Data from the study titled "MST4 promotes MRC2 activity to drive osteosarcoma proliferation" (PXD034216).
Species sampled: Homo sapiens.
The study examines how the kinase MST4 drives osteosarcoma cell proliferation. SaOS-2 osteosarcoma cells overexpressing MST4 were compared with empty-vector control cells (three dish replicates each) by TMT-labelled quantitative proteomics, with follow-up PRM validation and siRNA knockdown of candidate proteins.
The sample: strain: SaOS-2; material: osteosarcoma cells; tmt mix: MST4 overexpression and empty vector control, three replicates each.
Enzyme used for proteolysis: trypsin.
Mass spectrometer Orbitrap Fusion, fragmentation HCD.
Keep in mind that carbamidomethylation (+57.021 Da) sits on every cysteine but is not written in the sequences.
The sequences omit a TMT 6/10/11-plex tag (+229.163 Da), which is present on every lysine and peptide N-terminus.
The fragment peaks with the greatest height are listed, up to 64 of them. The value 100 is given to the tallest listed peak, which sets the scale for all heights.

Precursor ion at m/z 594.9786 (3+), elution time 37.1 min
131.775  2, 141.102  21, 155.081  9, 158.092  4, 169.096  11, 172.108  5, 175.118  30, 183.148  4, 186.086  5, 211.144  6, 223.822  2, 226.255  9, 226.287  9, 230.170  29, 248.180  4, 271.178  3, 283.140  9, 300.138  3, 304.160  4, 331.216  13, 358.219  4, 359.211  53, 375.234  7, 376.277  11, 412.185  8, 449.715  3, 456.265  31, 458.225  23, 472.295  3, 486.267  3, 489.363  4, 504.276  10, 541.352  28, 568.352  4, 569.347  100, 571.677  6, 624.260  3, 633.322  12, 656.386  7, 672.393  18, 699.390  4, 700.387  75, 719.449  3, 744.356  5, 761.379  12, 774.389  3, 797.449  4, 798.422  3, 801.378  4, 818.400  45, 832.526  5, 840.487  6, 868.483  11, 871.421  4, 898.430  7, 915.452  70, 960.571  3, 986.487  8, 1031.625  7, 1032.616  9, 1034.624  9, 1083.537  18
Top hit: EPIMPAPGQEETVR [very strong, 99%]
Explained intensity: 84%; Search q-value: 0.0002; Source protein: Lipoma-preferred partner (LPP, Q93052); Location: 541-554
Peak annotations: 175.12 y1, 375.23 y3, 504.28 y4, 633.32 y5, 761.38 y6, 818.40 y7, 915.45 y8, 458.23 y8++, 986.49 y9, 1083.54 y10, 359.21 b1, 456.27 b2, 569.35 b3, 700.39 b4, 868.48 b6, 158.09 y1-NH3, 486.27 y4-H2O, 744.36 y6-NH3, 801.38 y7-NH3, 898.43 y8-NH3, 449.72 y8-NH3++, 331.22 a1, 541.35 a3, 672.39 a4, 840.49 a6, 141.10 int. PA-CO, 155.08 int. PG, 169.10 int. PA, 183.15 int. PI-CO, 186.09 int. GQ, 211.14 int. PI, 283.14 int. PGQ, 300.14 int. MPA, 412.19 int. PGQE, 230.17 cleaved tag